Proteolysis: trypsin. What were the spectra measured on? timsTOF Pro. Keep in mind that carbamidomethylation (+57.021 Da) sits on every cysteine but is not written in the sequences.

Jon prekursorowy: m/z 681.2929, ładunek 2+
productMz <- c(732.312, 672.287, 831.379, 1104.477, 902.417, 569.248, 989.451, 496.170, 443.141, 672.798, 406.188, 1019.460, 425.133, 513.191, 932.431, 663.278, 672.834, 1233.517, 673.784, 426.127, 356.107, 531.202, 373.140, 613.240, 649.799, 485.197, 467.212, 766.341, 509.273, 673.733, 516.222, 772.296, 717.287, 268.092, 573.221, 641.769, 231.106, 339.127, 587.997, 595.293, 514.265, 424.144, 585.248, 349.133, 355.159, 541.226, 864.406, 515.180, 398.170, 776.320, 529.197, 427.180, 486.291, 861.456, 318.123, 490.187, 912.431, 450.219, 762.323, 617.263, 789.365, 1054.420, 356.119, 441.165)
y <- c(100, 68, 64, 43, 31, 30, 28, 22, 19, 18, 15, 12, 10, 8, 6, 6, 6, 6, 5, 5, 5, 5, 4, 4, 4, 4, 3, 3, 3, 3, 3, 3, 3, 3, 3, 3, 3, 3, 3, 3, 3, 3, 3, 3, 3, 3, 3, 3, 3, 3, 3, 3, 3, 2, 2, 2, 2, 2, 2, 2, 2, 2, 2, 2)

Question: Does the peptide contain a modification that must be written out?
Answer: No, none to report.

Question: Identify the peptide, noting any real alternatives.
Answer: QEDSAVYYCAR (99%)

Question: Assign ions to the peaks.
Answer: 732.312 -> y5, 672.287 -> prec-18^2+, 831.379 -> y6, 1104.477 -> y9, 902.417 -> y7, 569.248 -> y4, 989.451 -> y8, 443.141 -> b4-17, 406.188 -> y3, 513.191 -> b5-18, 1233.517 -> y10, 356.107 -> b3-17, 531.202 -> b5, 613.240 -> b6-17, 617.263 -> y10^2+

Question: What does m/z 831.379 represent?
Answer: m/z 831.379 is identified as y6, representing the last 6 residues (VYYCAR), charge 1+.

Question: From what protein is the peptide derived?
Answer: Immunoglobulin heavy variable 1-4 (A0A8C9Z0K9, Sander lucioperca), residues 85 to 95; it is shared, with other genes numbering 1.